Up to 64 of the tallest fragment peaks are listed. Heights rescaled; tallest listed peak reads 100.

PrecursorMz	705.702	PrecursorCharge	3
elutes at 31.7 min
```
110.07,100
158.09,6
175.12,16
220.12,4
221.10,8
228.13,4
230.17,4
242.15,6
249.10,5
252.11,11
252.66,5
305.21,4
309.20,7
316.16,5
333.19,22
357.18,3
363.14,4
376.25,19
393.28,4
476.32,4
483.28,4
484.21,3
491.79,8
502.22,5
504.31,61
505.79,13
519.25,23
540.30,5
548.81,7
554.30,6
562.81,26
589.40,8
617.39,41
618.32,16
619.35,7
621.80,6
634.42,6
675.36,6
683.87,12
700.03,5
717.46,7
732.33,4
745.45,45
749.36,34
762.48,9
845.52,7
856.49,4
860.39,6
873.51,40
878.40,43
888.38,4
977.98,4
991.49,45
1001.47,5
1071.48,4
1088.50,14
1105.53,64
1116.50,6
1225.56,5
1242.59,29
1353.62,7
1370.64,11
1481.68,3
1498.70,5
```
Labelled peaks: Imm-H 110.07; y10 1105.53; b2 504.31; b4 745.45; y9 991.49; y8 878.40; b3 617.39; b5 873.51; y7 749.36; y11 1242.59; b7++ 562.81; y5 519.25; y3 333.19; b1 376.25; y6 618.32; y1 175.12; y10-NH3 1088.50; b6++ 505.79; b9++ 683.87; y12 1370.64; int(HN) 252.11; a3 589.40; y12-NH3 1353.62; a5 845.52; a4 717.46; b8++ 619.35; b9-NH3++ 675.36; y8-H2O 860.39; b7-NH3++ 554.30; int(QL) 242.15; y1-NH3 158.09; y11++ 621.80; y5-NH3 502.22; y13 1498.70; y3-NH3 316.16; p-NH3+++ 700.03; y11-NH3 1225.56; int(NL) 228.13; tag ion 305.21; b5-NH3 856.49; a2 476.32; y7-NH3 732.33; y13-NH3 1481.68; int(NLE) 357.18
Likeliest peptide: [TMTpro]-AQLQQHNLEMVGEGTR (prob. 99%)
Modifications: a TMTpro tag on the N-terminus | Elemental formula: C82[13C]7H148N26[15N]2O29S | Calculated monoisotopic mass: 2114.0863 Da | Share of listed intensity explained: 88% | Cleavages seen: 13 of 15 | Source protein: Upstream stimulatory factor 2 (USF2, Q15853) | Measured neutral mass: 2114.084 Da | Order taken from the database: G12-E13, G14-T15

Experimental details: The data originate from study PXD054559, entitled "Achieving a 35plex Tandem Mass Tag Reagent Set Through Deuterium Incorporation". Sample organism: Homo sapiens. Proteins were subjected to digestion with trypsin. The technique used to fragment the peptides was HCD.